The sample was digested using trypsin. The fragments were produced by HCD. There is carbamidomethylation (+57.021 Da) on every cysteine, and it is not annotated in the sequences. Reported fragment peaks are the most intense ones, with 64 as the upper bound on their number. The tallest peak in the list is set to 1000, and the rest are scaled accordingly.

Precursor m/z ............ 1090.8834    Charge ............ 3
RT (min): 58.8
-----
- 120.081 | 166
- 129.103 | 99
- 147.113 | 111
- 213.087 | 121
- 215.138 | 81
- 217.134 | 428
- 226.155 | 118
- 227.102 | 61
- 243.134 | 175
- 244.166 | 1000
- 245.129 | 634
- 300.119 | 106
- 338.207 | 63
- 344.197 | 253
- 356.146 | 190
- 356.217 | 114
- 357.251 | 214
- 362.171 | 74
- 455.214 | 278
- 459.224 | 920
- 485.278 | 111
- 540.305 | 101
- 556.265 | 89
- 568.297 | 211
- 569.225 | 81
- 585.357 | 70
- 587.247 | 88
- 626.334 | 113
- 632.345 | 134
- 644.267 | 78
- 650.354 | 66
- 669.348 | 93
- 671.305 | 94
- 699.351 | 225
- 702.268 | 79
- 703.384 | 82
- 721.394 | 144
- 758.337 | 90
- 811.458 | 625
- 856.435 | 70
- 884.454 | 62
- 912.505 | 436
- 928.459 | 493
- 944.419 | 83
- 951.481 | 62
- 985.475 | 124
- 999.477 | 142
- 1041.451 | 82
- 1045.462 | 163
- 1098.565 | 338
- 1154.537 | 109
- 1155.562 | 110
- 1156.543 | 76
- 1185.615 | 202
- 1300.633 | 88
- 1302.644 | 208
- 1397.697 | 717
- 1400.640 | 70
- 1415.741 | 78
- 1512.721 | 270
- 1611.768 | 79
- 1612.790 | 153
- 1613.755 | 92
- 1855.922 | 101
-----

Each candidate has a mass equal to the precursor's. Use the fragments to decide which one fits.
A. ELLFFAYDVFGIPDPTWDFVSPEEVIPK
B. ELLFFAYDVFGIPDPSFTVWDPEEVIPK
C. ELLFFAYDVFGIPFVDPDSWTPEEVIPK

C: ELLFFAYDVFGIPFVDPDSWTPEEVIPK. Totals of matched b and y ions: 16 for A, 16 for B and 22 for C.

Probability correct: 99%
Assignments: y2+ at 244.166, int(PFVD) at 459.224, y12+ at 1397.697, int(PF) at 245.129, y7+ at 811.458, y16++ at 928.459, y8+ at 912.505, int(PF-CO) at 217.134, b9+ at 1098.565, int(PEEV) at 455.214, y13+ at 1512.721, int(PFV) at 344.197, y12++ at 699.351, y3+ at 357.251, int(PEEVI) at 568.297, b11+ at 1302.644, y10+ at 1185.615, int(PEE) at 356.146, b2+ at 243.134, imm(F) at 120.081, b6+ at 721.394, b8+ at 999.477, b5-H2O+ at 632.345, int(DP) at 213.087, y2-H2O+ at 226.155, b3+ at 356.217, y1+ at 147.113, b4-H2O+ at 485.278, int(PDS) at 300.119, y16+ at 1855.922, y1-H2O+ at 129.103, int(PFVDPD) at 671.305, y11+ at 1300.633, int(PDSWT) at 587.247, b6-H2O+ at 703.384, a2+ at 215.138, b12+ at 1415.741, int(DVF) at 362.171, y5+ at 585.357, b5+ at 650.354, b3-H2O+ at 338.207, b7+ at 884.454, int(PE) at 227.102